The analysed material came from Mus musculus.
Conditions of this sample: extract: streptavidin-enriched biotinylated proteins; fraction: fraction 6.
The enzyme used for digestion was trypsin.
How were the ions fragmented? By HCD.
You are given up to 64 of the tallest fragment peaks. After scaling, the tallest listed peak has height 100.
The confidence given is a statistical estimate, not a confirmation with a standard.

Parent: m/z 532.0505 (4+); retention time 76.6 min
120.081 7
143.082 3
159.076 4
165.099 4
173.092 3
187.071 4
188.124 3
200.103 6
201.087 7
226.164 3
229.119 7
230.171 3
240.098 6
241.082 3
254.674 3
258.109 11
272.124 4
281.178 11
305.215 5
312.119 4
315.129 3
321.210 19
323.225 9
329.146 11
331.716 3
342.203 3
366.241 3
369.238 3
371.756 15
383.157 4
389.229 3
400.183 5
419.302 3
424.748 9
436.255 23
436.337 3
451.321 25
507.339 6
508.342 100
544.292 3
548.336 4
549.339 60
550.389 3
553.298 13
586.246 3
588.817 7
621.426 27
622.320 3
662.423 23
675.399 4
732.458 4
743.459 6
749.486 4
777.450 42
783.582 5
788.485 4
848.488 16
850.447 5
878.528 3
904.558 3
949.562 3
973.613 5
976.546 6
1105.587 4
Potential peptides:
1. [TMTpro]-MLIDAQEAAEQLGK[TMTpro]: almost certain, 99%
PTMs: a TMTpro tag on the N-terminus and a TMTpro tag on K14
Chemical formula: C80[13C]14H159N19[15N]4O29S
Mass error: -0.8 ppm
Intensity explained: 70%
Cleavages seen: 13 of 13
Source protein: Isoform 2 of Rap1 GTPase-GDP dissociation stimulator 1 (Rap1gds1, E9Q912-2)
Measured neutral mass: 2124.173 Da
What each peak is: 143.082 internal AA, 159.076 internal DA-CO, 173.092 internal EA-CO, 187.071 internal DA, 200.103 internal AQ, 201.087 internal EA, 226.164 y1^2, 229.119 internal ID, 240.098 internal QE-H2O, 254.674 y2^2, 258.109 internal QE, 272.124 internal EAA, 305.215 intact tag, 315.129 internal DAQ, 329.146 internal AQE, 342.203 internal LID, 400.183 internal AQEA, 436.255 b1, 451.321 y1, 508.342 y2, 549.339 b2, 621.426 y3, 662.423 b3, 732.458 y4-NH3, 749.486 y4, 777.450 b4, 848.488 b5, 878.528 y5, 949.562 y6, 976.546 b6, 1105.587 b7